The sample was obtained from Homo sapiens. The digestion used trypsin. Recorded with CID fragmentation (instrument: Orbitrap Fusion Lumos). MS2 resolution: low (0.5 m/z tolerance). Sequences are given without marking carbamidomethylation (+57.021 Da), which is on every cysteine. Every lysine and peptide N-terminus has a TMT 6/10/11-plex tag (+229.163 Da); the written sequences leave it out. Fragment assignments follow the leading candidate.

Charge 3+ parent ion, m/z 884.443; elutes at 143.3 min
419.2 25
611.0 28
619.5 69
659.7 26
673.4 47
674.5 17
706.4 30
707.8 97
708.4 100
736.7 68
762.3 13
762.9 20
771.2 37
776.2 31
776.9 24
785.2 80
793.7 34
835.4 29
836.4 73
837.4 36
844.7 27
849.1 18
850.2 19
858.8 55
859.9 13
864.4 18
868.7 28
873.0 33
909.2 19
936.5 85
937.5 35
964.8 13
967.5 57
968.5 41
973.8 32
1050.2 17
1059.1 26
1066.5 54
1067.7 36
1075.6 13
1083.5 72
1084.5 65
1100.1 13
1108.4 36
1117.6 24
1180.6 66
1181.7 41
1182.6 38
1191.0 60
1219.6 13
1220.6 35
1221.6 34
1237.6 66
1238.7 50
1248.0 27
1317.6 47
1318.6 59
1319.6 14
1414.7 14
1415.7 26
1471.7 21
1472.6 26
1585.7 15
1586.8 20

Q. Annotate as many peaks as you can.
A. y3 (419.2) | y6 (706.4) | y7 (835.4) | y8 (936.5) | y9 (1083.5) | y10 (1220.6) | y10(2+) (611.0) | y11 (1317.6) | y12 (1414.7) | y12(2+) (707.8) | y13 (1471.7) | y13(2+) (736.7) | y14 (1585.7) | y14(2+) (793.7) | b5 (673.4) | b6 (836.4) | b7 (967.5) | b8 (1066.5) | b9 (1180.6) | b10 (1237.6) | b13(2+) (785.2) | b14(2+) (858.8) | b15(2+) (909.2) | b16(2+) (973.8) | b20(2+) (1191.0) | b10-H2O (1219.6) | y5 or b10(2+) (619.5) | b5+i (674.5) | b6+i (837.4) | y8+i (937.5) | b7+i (968.5) | b9+i (1181.7) | b10+i (1238.7)

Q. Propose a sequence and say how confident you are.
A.
- GSEGLYMVNGPPHFTESTVFPR, confident

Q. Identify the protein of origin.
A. Eukaryotic translation initiation factor 2A (EIF2A, Q9BY44), residues 12 to 33.

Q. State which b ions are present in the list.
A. b5, b6, b7, b8, b9, b10, b13, b14, b15, b16 and b20.